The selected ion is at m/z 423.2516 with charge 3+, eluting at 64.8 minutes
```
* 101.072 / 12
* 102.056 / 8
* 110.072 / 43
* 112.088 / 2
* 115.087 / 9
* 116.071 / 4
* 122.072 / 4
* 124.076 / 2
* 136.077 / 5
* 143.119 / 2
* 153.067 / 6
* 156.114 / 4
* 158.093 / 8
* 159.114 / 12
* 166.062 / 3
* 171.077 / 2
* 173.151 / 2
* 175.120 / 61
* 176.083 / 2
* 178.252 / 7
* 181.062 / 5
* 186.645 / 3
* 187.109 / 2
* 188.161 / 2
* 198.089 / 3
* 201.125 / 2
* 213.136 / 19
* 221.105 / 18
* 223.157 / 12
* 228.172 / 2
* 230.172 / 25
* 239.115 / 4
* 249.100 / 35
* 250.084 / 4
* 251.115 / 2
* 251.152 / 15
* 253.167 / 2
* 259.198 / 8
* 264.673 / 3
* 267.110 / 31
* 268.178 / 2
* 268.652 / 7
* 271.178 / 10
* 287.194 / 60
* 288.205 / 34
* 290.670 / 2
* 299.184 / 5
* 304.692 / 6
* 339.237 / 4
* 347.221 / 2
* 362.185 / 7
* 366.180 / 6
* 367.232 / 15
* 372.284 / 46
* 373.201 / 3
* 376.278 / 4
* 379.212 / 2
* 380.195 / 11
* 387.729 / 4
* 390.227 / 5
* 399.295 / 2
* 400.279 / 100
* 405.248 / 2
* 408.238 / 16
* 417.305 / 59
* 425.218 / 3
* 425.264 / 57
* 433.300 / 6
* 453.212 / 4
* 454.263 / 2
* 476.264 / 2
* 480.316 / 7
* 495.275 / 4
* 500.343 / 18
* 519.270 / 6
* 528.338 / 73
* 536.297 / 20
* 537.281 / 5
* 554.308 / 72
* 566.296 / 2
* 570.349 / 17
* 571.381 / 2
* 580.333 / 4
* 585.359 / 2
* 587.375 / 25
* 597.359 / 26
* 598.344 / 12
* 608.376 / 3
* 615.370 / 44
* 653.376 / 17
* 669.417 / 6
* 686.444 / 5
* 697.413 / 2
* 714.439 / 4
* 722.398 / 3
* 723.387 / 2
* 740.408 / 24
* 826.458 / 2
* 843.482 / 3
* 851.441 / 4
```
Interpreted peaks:
mz,ion
175.120,y1
288.205,y2
425.264,y3
213.136,y3++
554.308,y4
653.376,y5
740.408,y6
287.194,b1
400.279,b2
528.338,b3
615.370,b4
714.439,b5
843.482,b6
158.093,y1-NH3
271.178,y2-NH3
408.238,y3-NH3
536.297,y4-H2O
537.281,y4-NH3
268.652,y4-H2O++
722.398,y6-H2O
723.387,y6-NH3
851.441,y7-NH3
597.359,b4-H2O
598.344,b4-NH3
697.413,b5-NH3
826.458,b6-NH3
259.198,a1
372.284,a2
500.343,a3
587.375,a4
686.444,a5
159.114,int. SV-CO
187.109,int. SV
223.157,int. HL-CO
239.115,int. EH-CO
249.100,int. EH-H2O
251.152,int. HL
267.110,int. EH
362.185,int. EHL-H2O
366.180,int. VEH
380.195,int. EHL
453.212,int. SVEH
101.072,Q immonium
102.056,E immonium
110.072,H immonium
112.088,R-NH3 immonium
230.172,intact tag
Suggested sequence: [+229.1629]-GLQSVEHLR (firm)
Modifications: a TMT 6/10/11-plex tag on the N-terminus | Mass error: +6.5 ppm | Matched intensity: 78% | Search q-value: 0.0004 | Taxon: Desulfitobacterium hafniense | Order not shown by the fragments: none

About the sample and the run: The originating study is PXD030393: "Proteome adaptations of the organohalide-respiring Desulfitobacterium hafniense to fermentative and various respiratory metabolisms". The specimen is from Desulfitobacterium hafniense DCB-2. Recorded for this sample: strain: DCB-2; material: cells; extract: OFF-Gel peptide fraction; fraction: 09. The enzyme used for digestion was trypsin. Fragmentation was carried out by HCD, with Orbitrap Fusion Lumos as the instrument.